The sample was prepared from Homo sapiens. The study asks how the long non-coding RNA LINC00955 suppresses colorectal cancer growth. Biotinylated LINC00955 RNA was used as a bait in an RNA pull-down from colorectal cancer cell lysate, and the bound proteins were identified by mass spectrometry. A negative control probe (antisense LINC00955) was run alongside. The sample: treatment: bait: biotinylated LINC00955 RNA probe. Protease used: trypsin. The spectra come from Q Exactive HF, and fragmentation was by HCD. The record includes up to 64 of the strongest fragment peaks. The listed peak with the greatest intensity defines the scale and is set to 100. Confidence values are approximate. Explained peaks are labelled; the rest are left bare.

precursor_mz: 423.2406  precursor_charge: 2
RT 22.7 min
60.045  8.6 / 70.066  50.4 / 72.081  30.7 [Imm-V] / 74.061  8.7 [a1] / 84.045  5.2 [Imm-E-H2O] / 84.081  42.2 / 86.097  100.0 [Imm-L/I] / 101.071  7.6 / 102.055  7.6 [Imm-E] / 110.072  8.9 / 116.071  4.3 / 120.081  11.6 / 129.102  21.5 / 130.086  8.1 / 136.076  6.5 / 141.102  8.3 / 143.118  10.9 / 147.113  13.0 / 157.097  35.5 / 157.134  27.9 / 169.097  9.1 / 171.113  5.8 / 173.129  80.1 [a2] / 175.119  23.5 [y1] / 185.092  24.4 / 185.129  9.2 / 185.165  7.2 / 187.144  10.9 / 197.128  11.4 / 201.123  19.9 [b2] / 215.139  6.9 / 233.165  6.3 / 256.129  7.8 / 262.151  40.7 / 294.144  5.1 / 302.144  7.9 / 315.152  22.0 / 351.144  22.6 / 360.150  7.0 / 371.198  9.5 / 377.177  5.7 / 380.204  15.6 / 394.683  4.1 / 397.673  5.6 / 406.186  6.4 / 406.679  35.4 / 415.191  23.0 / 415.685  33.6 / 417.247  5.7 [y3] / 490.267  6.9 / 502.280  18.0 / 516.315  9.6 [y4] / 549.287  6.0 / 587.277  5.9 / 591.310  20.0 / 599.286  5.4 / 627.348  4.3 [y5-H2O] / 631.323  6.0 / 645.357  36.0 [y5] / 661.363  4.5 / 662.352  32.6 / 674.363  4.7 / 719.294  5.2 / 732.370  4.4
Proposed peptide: TVEVLER, probability 0.95
Explained intensity: 31% | Precursor neutral mass: 844.467 Da